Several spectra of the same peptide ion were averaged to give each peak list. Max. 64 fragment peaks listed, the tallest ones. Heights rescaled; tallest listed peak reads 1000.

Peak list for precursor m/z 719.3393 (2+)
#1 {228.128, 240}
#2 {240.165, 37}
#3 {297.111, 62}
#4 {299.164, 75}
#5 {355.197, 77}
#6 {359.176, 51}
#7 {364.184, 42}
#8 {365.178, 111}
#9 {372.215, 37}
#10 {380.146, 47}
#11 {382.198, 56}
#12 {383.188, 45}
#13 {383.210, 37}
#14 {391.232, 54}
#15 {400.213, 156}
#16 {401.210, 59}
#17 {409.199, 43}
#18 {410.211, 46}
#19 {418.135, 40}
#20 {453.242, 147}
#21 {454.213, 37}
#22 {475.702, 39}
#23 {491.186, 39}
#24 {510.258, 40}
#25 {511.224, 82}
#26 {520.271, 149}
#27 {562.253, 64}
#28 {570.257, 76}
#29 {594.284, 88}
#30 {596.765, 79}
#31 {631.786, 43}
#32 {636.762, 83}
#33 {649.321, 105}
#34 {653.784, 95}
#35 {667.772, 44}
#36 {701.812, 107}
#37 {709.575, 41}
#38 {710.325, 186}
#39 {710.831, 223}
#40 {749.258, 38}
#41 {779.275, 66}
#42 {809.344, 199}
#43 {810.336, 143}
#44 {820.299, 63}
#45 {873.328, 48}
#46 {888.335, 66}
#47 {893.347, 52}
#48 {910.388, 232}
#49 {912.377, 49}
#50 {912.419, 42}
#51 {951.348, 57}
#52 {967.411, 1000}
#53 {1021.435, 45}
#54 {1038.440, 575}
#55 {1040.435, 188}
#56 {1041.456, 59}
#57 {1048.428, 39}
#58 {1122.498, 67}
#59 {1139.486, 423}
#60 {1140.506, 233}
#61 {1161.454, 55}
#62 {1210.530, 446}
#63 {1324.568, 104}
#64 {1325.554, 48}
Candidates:
  LNATAGTC[+57.0215]EEMIK | confident
Mods: carbamidomethylation on C8; Formula: C58H100N16O22S2; Calculated mass: 1436.6640 Da; Intensity explained: 75%; Bond coverage: 10 of 12; From protein: Ribulose bisphosphate carboxylase large chain (rbcL, P00874); Location: 240-252; Order not shown by the fragments: M11-K13
What each peak is: 391.232: y3; 520.271: y4; 649.321: y5; 809.344: y6; 910.388: y7; 967.411: y8; 1038.440: y9; 1139.486: y10; 570.257: y10^2; 1210.530: y11; 1324.568: y12; 228.128: b2; 299.164: b3; 400.213: b4; 893.347: y7-NH3; 475.702: y8-NH3^2; 1021.435: y9-NH3; 511.224: y9-NH3^2; 596.765: y11-H2O^2; 653.784: y12-H2O^2; 382.198: b4-H2O; 383.188: b4-NH3; 453.242: b5-H2O; 454.213: b5-NH3; 510.258: b6-H2O; 1161.454: b11-NH3; 372.215: a4; 710.325: parent-H2O^2; 710.831: parent-NH3^2; 401.210: b4+i; 810.336: y6+i; 1140.506: y10+i; 1325.554: y12+i

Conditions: Derived from Zea mays. Dissociation method: CID.